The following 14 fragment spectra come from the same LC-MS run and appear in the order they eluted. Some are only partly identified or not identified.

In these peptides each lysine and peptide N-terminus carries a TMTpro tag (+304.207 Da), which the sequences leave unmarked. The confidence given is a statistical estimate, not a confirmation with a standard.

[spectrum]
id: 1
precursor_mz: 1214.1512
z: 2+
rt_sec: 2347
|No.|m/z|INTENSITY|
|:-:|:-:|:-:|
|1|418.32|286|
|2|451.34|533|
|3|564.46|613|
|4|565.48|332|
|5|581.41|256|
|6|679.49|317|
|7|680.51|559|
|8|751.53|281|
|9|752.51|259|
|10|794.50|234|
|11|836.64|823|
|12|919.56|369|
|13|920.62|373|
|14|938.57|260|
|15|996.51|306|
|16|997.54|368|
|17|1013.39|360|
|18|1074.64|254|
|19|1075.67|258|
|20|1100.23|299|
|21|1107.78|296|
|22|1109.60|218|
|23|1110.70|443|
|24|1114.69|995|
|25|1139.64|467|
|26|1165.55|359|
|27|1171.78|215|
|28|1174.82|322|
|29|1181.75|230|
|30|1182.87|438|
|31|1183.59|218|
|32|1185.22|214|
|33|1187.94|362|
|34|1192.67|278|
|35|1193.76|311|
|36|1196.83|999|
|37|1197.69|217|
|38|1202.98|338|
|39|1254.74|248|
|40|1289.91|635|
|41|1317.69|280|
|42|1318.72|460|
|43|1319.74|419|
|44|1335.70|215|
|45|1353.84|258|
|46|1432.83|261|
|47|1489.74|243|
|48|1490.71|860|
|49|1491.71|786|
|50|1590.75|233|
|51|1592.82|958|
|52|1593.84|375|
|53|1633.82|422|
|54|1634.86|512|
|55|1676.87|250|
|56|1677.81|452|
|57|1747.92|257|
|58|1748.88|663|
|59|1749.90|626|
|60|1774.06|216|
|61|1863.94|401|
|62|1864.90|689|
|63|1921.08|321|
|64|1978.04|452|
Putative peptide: IYVASVHQ[+0.9840]DLSDDDIK
Certainty: likely
What each peak is:
418.32 → b1
451.34 → y1
564.46 → y2
581.41 → b2
679.49 → y3
680.51 → b3
751.53 → b4
794.50 → y4
919.56 → b6-18
996.51 → y6
1074.64 → b7
1109.60 → y7
1318.72 → b9
1319.74 → b9 isotope
1335.70 → y9-18
1353.84 → y9
1490.71 → y10
1491.71 → y10 isotope
1633.82 → b12
1634.86 → b12 isotope
1676.87 → y12
1747.92 → y13
1748.88 → b13
1749.90 → b13 isotope
1863.94 → b14

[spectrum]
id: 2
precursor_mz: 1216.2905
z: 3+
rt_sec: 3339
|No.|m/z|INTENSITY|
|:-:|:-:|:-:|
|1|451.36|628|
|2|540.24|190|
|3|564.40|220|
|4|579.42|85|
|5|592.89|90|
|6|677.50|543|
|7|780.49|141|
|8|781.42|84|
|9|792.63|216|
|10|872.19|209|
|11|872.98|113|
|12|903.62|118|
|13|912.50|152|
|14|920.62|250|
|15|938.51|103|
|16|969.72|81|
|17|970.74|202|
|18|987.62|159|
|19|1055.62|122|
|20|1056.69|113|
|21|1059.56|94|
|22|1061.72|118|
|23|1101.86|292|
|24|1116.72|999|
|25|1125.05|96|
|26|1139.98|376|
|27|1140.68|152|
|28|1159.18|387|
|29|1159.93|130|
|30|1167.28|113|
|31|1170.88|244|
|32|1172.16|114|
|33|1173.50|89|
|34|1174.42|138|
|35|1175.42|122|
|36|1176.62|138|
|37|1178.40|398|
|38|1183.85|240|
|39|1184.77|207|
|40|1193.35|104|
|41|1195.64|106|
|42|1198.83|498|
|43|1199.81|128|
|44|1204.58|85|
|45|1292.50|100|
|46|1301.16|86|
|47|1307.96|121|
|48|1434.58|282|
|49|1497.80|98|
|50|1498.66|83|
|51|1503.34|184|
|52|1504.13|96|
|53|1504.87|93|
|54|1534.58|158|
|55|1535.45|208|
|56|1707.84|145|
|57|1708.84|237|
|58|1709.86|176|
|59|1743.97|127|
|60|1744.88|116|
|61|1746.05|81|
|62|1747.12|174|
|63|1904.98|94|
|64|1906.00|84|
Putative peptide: none found

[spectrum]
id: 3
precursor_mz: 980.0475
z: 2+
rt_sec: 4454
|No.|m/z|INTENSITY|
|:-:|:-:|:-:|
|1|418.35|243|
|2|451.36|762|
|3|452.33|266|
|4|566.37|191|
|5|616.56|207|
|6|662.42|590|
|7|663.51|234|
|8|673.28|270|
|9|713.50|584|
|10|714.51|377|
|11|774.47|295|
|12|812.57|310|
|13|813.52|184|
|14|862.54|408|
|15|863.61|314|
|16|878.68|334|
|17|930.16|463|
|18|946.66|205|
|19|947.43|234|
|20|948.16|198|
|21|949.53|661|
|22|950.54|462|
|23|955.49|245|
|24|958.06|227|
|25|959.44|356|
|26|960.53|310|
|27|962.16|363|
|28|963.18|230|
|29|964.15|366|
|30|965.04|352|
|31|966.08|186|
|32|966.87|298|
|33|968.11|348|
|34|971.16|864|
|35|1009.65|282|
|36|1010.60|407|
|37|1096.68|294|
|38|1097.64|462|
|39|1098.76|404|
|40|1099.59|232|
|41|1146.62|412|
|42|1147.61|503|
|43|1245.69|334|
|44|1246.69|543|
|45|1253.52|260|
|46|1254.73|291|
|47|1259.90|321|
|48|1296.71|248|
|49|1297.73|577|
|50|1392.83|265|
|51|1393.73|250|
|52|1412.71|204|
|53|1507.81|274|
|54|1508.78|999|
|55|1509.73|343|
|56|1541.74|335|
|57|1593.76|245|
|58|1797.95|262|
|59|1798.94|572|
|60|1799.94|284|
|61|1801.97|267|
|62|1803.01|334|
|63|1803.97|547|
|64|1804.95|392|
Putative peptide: IEDTVFHVFDK with an M+1 precursor
Certainty: near certain
Intensity explained: 31%
What each peak is:
418.35 → b1
451.36 → y1
452.33 → y1 isotope
566.37 → y2
662.42 → b3
663.51 → b3 isotope
713.50 → y3
812.57 → y4
813.52 → y4 isotope
862.54 → b5
949.53 → y5
950.54 → y5 isotope
1009.65 → b6
1096.68 → y6
1146.62 → b7
1245.69 → b8
1296.71 → y8
1392.83 → b9
1393.73 → b9 isotope
1507.81 → b10

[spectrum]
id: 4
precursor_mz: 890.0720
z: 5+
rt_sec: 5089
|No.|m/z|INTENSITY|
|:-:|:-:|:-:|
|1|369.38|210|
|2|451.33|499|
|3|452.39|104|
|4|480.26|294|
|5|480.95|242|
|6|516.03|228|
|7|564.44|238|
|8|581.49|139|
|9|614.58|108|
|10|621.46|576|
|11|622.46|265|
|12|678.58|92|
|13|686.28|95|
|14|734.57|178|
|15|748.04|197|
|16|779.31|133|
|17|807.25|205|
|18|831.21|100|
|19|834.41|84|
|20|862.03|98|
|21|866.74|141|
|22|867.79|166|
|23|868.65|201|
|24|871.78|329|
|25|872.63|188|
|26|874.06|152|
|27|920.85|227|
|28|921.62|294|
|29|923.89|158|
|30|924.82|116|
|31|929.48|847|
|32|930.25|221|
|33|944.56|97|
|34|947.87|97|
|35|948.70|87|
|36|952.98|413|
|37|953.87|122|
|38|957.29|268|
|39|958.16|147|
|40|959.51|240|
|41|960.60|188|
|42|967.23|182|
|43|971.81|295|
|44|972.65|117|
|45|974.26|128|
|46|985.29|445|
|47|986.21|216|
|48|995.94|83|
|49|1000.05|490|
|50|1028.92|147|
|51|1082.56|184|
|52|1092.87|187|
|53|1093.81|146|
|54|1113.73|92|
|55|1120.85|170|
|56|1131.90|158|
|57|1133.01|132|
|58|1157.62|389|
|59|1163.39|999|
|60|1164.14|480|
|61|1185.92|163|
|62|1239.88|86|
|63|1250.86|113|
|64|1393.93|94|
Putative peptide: KPPVPLDWAEVQSQGEETN[+0.9840]ASDQQNEPQLGLK
Certainty: long shot
Also possible: KPPVPLDWAEVQSQ[+0.9840]GEETNASDQQNEPQLGLK (long shot); KPPVPLDWAEVQ[+0.9840]SQGEETNASDQQNEPQLGLK (long shot); KPPVPLDWAEVQSQGEETNASDQQNEPQLGLK with an M+1 precursor (long shot)
What each peak is (top candidate):
369.38 → b1(2+)
451.33 → y1
452.39 → y1 isotope
516.03 → b4(2+)
564.44 → y2
621.46 → y3
622.46 → y3 isotope
678.58 → b7(2+)
734.57 → y4
807.25 → b9(2+)
831.21 → y12(2+)
834.41 → b2
866.74 → y13(2+)
871.78 → b10(2+)
959.51 → y6
960.60 → y6 isotope
985.29 → b12(2+)
1028.92 → b13(2+)
1092.87 → b14(2+)
1185.92 → b16(2+)
1239.88 → y20(2+)
1393.93 → b20(2+)

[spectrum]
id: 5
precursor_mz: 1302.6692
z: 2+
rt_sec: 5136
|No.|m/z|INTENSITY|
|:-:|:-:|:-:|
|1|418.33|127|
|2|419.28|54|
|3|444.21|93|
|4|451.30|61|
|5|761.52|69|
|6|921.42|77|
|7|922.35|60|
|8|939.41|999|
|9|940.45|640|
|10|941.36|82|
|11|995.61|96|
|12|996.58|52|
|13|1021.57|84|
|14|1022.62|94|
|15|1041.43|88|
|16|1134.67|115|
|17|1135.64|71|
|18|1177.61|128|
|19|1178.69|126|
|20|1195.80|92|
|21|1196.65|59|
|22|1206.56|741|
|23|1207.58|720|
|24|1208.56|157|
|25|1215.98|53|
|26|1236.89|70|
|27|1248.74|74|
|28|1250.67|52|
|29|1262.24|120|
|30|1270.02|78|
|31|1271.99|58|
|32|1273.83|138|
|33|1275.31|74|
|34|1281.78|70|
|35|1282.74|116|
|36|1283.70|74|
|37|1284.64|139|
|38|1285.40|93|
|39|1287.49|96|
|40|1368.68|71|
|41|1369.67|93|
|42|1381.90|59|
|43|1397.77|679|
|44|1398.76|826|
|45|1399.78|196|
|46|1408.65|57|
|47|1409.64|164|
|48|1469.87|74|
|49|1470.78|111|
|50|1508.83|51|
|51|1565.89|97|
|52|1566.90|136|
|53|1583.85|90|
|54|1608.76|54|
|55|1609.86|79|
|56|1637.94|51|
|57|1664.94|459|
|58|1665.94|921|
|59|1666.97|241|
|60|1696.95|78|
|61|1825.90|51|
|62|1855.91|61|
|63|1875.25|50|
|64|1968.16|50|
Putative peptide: IPAYFVTVSDPAVPPGEDPDGR with an M+1 precursor
Certainty: very likely
Intensity explained: 43%
What each peak is:
418.33 → b1
444.21 → y4
921.42 → y9-18
939.41 → y9
940.45 → y9 isotope
995.61 → b6
996.58 → b6 isotope
1177.61 → b8-18
1195.80 → b8
1196.65 → b8 isotope
1206.56 → y12
1282.74 → b9
1283.70 → b9 isotope
1369.67 → a10
1397.77 → b10
1408.65 → y14
1565.89 → b12
1608.76 → y16
1664.94 → b13

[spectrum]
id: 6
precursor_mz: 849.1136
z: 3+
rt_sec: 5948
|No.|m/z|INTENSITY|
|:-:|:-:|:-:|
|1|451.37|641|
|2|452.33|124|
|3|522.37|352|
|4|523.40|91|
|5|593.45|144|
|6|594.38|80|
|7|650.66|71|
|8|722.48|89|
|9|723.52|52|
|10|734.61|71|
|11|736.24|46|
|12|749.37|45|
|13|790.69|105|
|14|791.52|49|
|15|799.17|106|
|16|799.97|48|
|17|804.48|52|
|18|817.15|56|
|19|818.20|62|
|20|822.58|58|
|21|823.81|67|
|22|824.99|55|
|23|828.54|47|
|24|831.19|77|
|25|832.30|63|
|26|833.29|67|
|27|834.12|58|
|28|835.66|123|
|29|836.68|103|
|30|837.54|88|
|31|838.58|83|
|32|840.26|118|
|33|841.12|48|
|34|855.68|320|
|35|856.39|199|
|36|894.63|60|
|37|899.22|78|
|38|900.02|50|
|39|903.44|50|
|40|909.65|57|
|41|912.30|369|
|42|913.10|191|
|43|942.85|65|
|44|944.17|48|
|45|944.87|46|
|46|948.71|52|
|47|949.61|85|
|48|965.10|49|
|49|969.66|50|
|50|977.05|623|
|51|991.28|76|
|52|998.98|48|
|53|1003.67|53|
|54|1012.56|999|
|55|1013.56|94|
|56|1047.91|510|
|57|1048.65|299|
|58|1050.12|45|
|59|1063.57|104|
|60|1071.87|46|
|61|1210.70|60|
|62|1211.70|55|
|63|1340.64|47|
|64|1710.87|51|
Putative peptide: EADESLNFEEQ[+0.9840]ILEAAK
Certainty: likely
Also possible: EADESLN[+0.9840]FEEQILEAAK (long shot)
What each peak is (top candidate):
451.37 → y1
452.33 → y1 isotope
522.37 → y2
523.40 → y2 isotope
593.45 → y3
722.48 → y4
723.52 → y4 isotope
749.37 → b4
790.69 → b11-18(2+) or y11-17(2+)
799.17 → y11(2+)
835.66 → y5
855.68 → y12(2+)
856.39 → b12(2+)
899.22 → y13(2+)
912.30 → b13(2+)
948.71 → y6
949.61 → b6
977.05 → b14(2+)
1003.67 → b15-18(2+)
1012.56 → b15(2+)
1047.91 → b16(2+)
1063.57 → b7
1210.70 → b8
1211.70 → b8 isotope
1710.87 → b12

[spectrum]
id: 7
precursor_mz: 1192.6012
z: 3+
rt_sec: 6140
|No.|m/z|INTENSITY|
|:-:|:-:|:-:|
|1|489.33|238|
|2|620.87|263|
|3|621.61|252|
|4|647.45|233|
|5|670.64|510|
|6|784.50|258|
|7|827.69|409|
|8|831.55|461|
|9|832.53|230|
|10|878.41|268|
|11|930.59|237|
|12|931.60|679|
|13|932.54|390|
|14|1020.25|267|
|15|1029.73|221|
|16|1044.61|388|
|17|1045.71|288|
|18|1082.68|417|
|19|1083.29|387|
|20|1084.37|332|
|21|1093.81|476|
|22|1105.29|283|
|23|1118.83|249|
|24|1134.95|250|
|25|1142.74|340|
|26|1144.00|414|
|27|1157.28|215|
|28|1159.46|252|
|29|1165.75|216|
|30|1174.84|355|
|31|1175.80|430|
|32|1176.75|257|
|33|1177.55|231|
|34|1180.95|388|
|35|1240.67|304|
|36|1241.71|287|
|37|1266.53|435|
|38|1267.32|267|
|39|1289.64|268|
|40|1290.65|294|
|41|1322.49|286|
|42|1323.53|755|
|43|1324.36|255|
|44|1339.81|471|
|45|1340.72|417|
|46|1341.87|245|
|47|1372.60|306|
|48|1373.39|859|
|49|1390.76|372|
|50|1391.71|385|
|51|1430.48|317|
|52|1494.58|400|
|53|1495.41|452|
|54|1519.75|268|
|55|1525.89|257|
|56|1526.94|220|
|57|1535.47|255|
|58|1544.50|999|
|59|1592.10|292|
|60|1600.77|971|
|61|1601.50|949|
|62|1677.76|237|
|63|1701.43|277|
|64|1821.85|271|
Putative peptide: LNDHFPLVVWQTGSGTQ[+0.9840]TNMNVNEVISNR
Certainty: likely
Also possible: LNDHFPLVVWQ[+0.9840]TGSGTQTNMNVNEVISNR (long shot); LNDHFPLVVWQTGSGTQTN[+0.9840]MNVNEVISNR (long shot)
What each peak is (top candidate):
489.33 → y4
620.87 → b8(2+)
647.45 → b3
670.64 → b9(2+)
784.50 → b4
827.69 → b11(2+)
831.55 → y7
832.53 → y7 isotope
930.59 → y8
931.60 → b5
932.54 → b5 isotope
1020.25 → b16-18(2+)
1044.61 → y9
1045.71 → y9 isotope
1093.81 → b17(2+)
1144.00 → b18(2+)
1175.80 → y10
1176.75 → y10 isotope
1240.67 → b8
1241.71 → b8 isotope
1266.53 → b20(2+)
1289.64 → y11
1323.53 → y24(2+) or b21(2+)
1339.81 → b9
1340.72 → b9 isotope
1373.39 → b22(2+)
1390.76 → y12
1391.71 → y12 isotope
1430.48 → b23(2+)
1494.58 → b24(2+)
1519.75 → y13
1525.89 → b10
1526.94 → b10 isotope
1535.47 → b25-18(2+)
1544.50 → b25(2+)
1592.10 → b26-18(2+)
1600.77 → b26(2+)
1677.76 → y15
1701.43 → b28(2+)
1821.85 → y17

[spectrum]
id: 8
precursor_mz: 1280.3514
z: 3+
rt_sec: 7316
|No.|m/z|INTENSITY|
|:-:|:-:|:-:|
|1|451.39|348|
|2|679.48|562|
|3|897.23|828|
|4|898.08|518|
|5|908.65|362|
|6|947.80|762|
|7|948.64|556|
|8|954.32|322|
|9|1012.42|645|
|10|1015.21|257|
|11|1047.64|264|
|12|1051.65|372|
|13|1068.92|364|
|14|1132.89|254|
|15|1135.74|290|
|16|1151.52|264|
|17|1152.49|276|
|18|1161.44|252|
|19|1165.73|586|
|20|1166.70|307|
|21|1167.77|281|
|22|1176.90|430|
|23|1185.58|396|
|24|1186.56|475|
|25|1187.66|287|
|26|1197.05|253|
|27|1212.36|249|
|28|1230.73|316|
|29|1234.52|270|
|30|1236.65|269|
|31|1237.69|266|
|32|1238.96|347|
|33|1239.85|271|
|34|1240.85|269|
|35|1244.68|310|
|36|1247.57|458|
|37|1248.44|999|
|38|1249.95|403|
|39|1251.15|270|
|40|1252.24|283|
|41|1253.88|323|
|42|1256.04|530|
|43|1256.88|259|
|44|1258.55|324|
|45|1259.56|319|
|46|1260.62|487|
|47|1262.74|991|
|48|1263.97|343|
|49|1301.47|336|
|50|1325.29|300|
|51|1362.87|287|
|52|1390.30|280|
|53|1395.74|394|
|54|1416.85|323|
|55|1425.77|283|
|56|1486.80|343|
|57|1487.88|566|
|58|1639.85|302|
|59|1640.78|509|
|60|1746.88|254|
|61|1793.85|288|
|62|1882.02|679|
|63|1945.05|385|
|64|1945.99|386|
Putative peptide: LAALQLMQQNASQLETPSSLEN[+0.9840]GGPSSLESK with an M+1 precursor
Certainty: likely
Also possible: LAALQLMQQNASQLETPSSLENGGPSSLESK with an M+2 precursor (long shot)
What each peak is (top candidate):
451.39 → y1
897.23 → y15(2+)
947.80 → y16(2+)
954.32 → y6
1012.42 → y17(2+)
1051.65 → y7
1068.92 → y18(2+)
1132.89 → y19(2+)
1165.73 → y9
1166.70 → y9 isotope
1176.90 → y20(2+)
1212.36 → y21(2+)
1486.80 → b11
1639.85 → y28(2+)
1793.85 → y15

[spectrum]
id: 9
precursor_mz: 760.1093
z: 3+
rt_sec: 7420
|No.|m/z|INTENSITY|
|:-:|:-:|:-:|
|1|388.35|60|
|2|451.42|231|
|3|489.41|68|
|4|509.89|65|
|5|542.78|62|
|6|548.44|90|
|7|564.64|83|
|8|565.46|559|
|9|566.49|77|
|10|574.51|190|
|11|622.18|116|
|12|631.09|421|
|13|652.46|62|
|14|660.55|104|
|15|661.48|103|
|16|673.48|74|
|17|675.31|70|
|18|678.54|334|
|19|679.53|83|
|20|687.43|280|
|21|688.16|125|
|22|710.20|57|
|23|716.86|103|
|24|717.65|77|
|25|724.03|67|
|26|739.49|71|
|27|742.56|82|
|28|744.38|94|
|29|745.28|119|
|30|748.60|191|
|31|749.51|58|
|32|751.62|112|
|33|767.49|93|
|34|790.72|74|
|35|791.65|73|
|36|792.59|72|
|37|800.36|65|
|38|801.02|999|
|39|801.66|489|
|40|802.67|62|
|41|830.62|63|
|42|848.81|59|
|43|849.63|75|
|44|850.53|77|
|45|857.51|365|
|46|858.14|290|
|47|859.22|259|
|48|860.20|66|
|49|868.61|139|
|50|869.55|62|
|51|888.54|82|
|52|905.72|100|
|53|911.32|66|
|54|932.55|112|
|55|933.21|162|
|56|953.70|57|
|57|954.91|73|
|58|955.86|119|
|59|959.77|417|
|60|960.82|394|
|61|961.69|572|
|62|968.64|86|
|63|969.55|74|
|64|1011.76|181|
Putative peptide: PASISEEELLNLINK
Certainty: near certain
Intensity explained: 41%
What each peak is:
451.42 → y1
548.44 → y2-17
565.46 → y2
574.51 → b8(2+)
622.18 → b9-18(2+) or y8-18(2+)
631.09 → y8(2+) or b9(2+)
660.55 → y3-18
673.48 → b4
678.54 → y3
679.53 → y3 isotope
687.43 → b10(2+)
742.56 → b5-18
744.38 → b11(2+)
801.02 → b12(2+)
857.51 → b13(2+)
888.54 → y5-17
905.72 → y5

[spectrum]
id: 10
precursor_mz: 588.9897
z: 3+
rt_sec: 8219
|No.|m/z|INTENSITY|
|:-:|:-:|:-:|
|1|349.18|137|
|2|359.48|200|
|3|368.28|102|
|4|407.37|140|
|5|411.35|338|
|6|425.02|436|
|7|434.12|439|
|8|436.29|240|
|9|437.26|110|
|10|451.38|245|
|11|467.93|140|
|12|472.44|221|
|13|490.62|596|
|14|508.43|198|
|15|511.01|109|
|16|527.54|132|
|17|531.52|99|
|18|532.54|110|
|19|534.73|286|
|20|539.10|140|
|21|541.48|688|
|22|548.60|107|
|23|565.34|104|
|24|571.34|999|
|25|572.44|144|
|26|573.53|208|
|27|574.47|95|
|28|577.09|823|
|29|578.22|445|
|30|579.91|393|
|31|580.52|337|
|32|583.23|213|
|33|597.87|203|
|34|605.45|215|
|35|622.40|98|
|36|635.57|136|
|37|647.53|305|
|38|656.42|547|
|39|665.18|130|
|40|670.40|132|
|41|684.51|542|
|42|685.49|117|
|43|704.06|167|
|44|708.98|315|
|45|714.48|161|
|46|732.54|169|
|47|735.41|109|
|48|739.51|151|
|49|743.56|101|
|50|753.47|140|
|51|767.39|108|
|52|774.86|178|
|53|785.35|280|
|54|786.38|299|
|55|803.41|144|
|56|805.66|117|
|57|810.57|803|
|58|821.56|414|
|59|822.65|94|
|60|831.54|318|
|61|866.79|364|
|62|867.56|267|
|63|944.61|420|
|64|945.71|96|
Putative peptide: FLSTLLDSFSSSR with an M+1 precursor
Certainty: very likely
Intensity explained: 12%
What each peak is:
349.18 → y3
436.29 → y4
490.62 → b6(2+)
565.34 → b2 or y5-18
583.23 → y5
665.18 → b9(2+)
670.40 → y6
753.47 → b4
785.35 → y7

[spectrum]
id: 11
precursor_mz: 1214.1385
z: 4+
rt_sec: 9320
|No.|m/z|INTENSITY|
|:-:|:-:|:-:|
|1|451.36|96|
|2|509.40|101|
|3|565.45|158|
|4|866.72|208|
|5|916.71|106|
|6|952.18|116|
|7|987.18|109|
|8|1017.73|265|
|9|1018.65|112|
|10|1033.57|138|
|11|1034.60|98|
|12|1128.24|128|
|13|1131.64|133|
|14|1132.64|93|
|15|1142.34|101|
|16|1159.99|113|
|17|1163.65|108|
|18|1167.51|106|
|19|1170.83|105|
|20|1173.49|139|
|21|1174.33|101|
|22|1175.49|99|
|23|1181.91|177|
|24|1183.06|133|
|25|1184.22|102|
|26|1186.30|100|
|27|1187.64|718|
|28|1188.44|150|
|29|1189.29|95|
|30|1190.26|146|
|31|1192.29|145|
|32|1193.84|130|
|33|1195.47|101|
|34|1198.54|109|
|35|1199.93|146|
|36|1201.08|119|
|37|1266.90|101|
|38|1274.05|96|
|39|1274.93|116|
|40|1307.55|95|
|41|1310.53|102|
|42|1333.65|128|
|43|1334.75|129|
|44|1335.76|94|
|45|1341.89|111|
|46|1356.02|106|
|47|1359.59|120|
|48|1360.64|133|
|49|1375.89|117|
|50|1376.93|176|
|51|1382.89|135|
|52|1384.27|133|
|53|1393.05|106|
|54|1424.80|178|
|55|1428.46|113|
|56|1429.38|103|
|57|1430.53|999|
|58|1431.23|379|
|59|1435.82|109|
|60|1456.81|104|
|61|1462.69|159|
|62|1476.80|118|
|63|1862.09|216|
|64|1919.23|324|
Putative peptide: DLIADSNPM[+15.9949]VVANAVAALSEISESHPNSNLLDLNPQNINK with an M+1 precursor
Certainty: long shot
Also possible: DLIADSN[+0.9840]PM[+15.9949]VVANAVAALSEISESHPNSNLLDLNPQNINK (long shot); DLIADSNPM[+15.9949]VVANAVAALSEISESHPNSNLLDLN[+0.9840]PQNINK (long shot); DLIADSNPM[+15.9949]VVAN[+0.9840]AVAALSEISESHPNSNLLDLNPQNINK (long shot)
What each peak is (top candidate):
451.36 → y1
509.40 → y6(2+)
565.45 → y2
1017.73 → y6
1018.65 → y6 isotope
1033.57 → b7
1034.60 → b7 isotope
1131.64 → y7
1132.64 → y7 isotope
1159.99 → y30(3+)
1341.89 → y9-18
1376.93 → b10
1384.27 → y22(2+)
1428.46 → b25(2+)

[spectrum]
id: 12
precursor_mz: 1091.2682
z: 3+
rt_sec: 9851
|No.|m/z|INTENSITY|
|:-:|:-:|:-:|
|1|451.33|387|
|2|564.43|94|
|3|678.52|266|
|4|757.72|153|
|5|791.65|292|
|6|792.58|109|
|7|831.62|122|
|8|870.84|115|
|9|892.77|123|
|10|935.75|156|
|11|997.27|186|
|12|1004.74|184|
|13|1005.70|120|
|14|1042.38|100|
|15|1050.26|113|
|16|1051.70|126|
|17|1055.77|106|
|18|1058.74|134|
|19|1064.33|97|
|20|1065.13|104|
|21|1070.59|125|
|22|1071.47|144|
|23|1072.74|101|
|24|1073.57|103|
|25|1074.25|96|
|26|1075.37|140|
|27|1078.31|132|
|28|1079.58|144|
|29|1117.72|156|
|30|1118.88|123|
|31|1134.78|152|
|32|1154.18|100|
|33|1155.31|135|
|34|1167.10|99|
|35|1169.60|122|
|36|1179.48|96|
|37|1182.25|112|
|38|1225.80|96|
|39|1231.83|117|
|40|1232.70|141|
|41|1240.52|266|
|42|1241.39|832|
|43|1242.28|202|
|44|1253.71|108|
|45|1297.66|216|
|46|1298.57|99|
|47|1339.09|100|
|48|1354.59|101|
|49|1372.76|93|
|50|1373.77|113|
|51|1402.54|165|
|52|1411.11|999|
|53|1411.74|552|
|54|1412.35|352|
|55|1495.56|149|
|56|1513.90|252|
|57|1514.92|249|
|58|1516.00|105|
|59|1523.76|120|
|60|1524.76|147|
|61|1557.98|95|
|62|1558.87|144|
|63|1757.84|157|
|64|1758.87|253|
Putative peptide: STSQN[+0.9840]LDSGTDLSFPWILNVLNLK
Certainty: long shot
Also possible: STSQ[+0.9840]NLDSGTDLSFPWILNVLNLK (long shot)
What each peak is (top candidate):
451.33 → y1
564.43 → y2
678.52 → y3
757.72 → y10(2+)
791.65 → y4
792.58 → y4 isotope
1004.74 → y6
1005.70 → y6 isotope
1058.74 → y16-18(2+)
1078.31 → b17(2+)
1117.72 → y7
1118.88 → y7 isotope
1134.78 → b18(2+)
1241.39 → b20(2+)
1297.66 → b21(2+)
1354.59 → b22(2+)
1411.11 → b23(2+)
1513.90 → y10
1514.92 → y10 isotope
1524.76 → b12
1758.87 → b14

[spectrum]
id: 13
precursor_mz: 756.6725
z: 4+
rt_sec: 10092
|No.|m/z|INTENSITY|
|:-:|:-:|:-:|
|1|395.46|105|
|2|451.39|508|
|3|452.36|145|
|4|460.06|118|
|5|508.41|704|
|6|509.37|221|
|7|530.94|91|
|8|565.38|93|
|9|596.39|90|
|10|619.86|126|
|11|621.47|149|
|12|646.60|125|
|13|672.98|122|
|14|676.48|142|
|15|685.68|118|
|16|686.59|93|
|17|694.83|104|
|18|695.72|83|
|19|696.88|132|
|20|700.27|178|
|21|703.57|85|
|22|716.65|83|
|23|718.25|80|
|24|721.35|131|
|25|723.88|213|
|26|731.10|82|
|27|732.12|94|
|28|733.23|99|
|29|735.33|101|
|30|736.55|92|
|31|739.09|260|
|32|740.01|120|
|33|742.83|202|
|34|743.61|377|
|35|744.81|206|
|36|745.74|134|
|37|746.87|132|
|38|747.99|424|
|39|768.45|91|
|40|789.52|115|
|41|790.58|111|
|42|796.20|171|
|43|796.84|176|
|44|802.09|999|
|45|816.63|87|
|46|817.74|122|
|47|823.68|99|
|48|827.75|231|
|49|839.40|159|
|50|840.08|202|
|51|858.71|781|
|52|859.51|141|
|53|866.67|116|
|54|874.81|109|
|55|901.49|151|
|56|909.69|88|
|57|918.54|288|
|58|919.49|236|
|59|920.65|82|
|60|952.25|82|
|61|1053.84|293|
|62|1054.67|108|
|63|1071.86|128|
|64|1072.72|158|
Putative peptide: TAQAIEPYITNFFNQVLM[+15.9949]LGK with an M+1 precursor
Certainty: likely
Also possible: TAQAIEPYITN[+0.9840]FFNQVLM[+15.9949]LGK (long shot); TAQAIEPYITNFFN[+0.9840]QVLM[+15.9949]LGK (long shot)
What each peak is (top candidate):
451.39 → y1
452.36 → y1 isotope
508.41 → y2
509.37 → y2 isotope
621.47 → y3
676.48 → b4
768.45 → y4
789.52 → b5
827.75 → b12(2+)
866.67 → y12(2+)
918.54 → b6
1071.86 → b16(2+)

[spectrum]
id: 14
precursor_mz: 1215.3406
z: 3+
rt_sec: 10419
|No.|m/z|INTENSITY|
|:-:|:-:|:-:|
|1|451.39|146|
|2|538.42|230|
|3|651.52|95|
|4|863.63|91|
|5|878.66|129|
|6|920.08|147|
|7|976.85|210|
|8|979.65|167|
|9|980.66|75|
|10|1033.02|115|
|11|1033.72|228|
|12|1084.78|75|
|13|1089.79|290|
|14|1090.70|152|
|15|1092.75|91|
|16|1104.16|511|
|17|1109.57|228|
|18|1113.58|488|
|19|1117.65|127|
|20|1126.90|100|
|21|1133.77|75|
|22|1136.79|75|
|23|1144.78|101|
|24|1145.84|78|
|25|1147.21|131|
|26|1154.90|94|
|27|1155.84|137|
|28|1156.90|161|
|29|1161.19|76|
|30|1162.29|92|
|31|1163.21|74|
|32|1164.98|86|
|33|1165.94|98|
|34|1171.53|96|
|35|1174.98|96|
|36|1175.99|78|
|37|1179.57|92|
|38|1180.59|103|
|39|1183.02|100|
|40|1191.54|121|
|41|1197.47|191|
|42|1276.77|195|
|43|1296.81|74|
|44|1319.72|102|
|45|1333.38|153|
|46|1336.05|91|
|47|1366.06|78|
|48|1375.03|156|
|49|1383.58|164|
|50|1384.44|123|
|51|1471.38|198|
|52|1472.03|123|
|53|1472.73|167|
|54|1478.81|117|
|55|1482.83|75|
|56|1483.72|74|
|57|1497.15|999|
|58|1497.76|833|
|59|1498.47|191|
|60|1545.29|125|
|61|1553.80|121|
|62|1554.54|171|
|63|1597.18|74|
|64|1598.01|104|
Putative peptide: IDVTAEEEQYQ[+0.9840]DLLLIMELLTNLLSK
Certainty: toss-up
Also possible: IDVTAEEEQYQDLLLIMELLTNLLSK with an M+1 precursor (long shot); IDVTAEEEQ[+0.9840]YQDLLLIMELLTNLLSK (long shot)
What each peak is (top candidate):
451.39 → y1
538.42 → y2
651.52 → y3
878.66 → y5
979.65 → y6
980.66 → y6 isotope
1033.72 → b15(2+)
1092.75 → y7
1155.84 → b17(2+)
1191.54 → b8
1276.77 → b19(2+)
1319.72 → b9
1333.38 → b20(2+)
1375.03 → b21-18(2+)
1482.83 → b10
1483.72 → b10 isotope
1497.15 → b23(2+)
1553.80 → b24(2+)

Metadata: Organism of origin: Homo sapiens. Conditions of this sample: strain: HEK293T; material: cultured cells; extract: AHA-labelled newly synthesized proteins, streptavidin enrichment. Enzymatic digestion was performed using trypsin. For these measurements the instrument was Orbitrap Fusion Lumos and fragmentation was done by CID. Low-resolution MS/MS; allow 0.5 m/z on fragment masses.